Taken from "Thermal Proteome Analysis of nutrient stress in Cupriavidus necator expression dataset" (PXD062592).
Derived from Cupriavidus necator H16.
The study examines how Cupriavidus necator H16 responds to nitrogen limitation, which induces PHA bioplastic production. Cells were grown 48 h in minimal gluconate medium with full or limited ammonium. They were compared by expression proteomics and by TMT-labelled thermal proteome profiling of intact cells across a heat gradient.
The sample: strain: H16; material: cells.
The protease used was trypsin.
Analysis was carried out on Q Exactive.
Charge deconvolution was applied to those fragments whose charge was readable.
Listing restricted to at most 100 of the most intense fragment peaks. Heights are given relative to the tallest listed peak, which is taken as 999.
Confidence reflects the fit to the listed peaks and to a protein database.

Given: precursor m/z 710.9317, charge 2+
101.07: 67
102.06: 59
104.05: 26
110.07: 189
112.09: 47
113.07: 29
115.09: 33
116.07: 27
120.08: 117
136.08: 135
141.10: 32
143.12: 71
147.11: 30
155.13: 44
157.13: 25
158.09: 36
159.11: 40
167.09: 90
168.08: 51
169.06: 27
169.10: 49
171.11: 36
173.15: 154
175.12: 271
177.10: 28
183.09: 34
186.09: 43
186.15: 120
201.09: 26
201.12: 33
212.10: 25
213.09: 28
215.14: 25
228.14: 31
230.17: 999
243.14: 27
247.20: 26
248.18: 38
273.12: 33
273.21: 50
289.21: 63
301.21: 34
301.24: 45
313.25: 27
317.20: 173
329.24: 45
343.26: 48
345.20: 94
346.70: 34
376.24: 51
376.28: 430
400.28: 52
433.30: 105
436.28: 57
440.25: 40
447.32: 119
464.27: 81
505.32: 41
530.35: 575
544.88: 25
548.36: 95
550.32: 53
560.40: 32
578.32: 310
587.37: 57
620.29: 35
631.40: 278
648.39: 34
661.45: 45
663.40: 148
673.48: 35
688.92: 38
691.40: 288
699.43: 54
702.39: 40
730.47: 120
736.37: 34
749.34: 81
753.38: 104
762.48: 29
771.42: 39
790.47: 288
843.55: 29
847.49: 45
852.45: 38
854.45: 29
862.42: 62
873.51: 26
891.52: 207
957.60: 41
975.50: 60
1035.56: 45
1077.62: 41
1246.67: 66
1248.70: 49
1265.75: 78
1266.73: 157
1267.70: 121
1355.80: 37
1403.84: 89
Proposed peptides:
1. [TMT6plex]-SFNLVTPGK[TMT6plex] 99%
Modified residues: a TMT 6/10/11-plex tag on the N-terminus and a TMT 6/10/11-plex tag on K9
Theoretical neutral mass: 1419.8491 Da
Error: -0.2 ppm
Explained intensity: 50%
Backbone bonds with an ion: 8 of 8
Species: Cupriavidus necator
Observed mass: 1419.849 Da
Labelled peaks: {"120.08": "immonium F", "230.17": "intact tag", "289.21": "a1", "317.20": "b1", "376.28": "y1", "433.30": "y2", "436.28": "a2", "464.27": "b2", "530.35": "y3", "550.32": "a3", "578.32": "b3", "631.40": "y4", "663.40": "a4", "691.40": "b4", "730.47": "y5", "762.48": "a5", "790.47": "b5", "843.55": "y6", "873.51": "b6-H2O", "891.52": "b6", "957.60": "y7"}